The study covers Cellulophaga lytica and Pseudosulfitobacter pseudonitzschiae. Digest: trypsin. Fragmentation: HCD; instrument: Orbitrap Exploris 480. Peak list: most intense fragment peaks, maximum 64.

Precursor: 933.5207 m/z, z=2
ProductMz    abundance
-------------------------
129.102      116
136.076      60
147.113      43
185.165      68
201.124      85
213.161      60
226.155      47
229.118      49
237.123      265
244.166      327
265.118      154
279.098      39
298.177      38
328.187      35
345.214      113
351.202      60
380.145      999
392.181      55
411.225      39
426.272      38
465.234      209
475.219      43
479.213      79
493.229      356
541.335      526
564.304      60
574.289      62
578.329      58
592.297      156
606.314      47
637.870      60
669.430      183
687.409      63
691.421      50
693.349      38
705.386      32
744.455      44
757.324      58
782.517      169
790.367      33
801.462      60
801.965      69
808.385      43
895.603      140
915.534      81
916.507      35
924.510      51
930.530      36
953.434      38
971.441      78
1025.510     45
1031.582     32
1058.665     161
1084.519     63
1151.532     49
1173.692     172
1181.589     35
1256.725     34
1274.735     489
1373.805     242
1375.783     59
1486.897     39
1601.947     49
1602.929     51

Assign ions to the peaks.
380.145: b3
541.335: y5
1274.735: y11
493.229: b4
244.166: y2
237.123: a2
1373.805: y12
465.234: a4
669.430: y6
1173.692: y10
782.517: y7
1058.665: y9
592.297: b5
265.118: b2
895.603: y8
129.102: y1-H2O
345.214: y3
201.124: int VT
479.213: int VTDY
971.441: b8
801.965: y14++ iso1
185.165: int IV-CO
1084.519: b9
687.409: y12++
574.289: b5-H2O
564.304: a5
637.870: y11++
801.462: y14++
136.076: immonium Y
213.161: int IV
392.181: int YDI
924.510: prec-H2O++
229.118: int DI
226.155: y2-H2O
147.113: y1
808.385: b7
475.219: b4-H2O
1486.897: y13
279.098: int YD
953.434: b8-H2O
426.272: y4-H2O
693.349: b6
298.177: int PVT
328.187: y3-NH3
1256.725: y11-H2O
790.367: b7-H2O

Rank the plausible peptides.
{"TYDIVTDYILKPVTPK": "very high, 99%"}